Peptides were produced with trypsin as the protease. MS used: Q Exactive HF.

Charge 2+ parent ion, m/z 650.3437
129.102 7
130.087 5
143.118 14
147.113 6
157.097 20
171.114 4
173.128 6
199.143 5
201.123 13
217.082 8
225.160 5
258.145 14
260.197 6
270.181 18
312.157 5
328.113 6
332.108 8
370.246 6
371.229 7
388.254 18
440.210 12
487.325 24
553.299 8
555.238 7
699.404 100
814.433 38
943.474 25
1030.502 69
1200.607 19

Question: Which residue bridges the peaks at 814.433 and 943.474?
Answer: The peaks are 129.041 apart, matching glutamate (E) with residue mass 129.043.

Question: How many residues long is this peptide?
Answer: It has 12 residues.

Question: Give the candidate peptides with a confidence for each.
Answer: VGLSEDPDVQIK
How sure: confident, 99%

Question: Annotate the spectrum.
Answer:
ion	m/z
a2	129.102
y1-NH3	130.087
internal GL-CO	143.118
y1	147.113
b2	157.097
internal GL	171.114
internal LS-CO	173.128
internal LS	201.123
internal SE	217.082
internal GLS	258.145
y2	260.197
b3	270.181
internal PDV	312.157
internal DPD	328.113
internal SED	332.108
y3-H2O	370.246
y3-NH3	371.229
y3	388.254
internal PDVQ	440.210
y4	487.325
internal PDVQI	553.299
y6	699.404
y7	814.433
y8	943.474
y9	1030.502
y11	1200.607

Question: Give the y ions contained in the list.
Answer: y1, y2, y3, y4, y6, y7, y8, y9 and y11.

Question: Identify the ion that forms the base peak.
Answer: That's y6 at m/z 699.404, in other words the last 6 residues (PDVQIK), charge 1+.

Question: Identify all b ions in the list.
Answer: b2 and b3.